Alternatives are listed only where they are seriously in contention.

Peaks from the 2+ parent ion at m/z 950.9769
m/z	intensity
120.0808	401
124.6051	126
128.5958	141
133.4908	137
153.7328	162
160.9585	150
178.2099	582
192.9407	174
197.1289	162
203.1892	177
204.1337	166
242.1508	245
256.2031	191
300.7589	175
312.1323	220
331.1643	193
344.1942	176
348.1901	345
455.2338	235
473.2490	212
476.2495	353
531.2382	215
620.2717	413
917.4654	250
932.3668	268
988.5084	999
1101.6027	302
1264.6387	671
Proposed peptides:
* QLTFM[Oxidation]YLANDVIQNSK [0.90]
Mods: oxidation on M5
Calculated monoisotopic mass: 1899.9400 Da
Mass error: -0.4 ppm
Explained intensity: 53%
Bonds covered: 7 of 15
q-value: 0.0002
Measured neutral mass: 1899.939 Da
Order not fixed by the main ion series: Q1-L2, T3-M5, N9-I12, N14-K16
Peak annotations:
y3	348.1901
y4	476.2495
y8	917.4654
y9	988.5084
y10	1101.6027
y11	1264.6387
b2	242.1508
y3-NH3	331.1643
b5-NH3	620.2717
imm. F	120.0808

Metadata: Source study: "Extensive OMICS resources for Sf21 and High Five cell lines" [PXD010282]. The study covers Spodoptera frugiperda and Trichoplusia ni. Proteins were digested with trypsin. Multiply charged fragments may be listed at their singly charged m/z, since the data were charge-deconvoluted.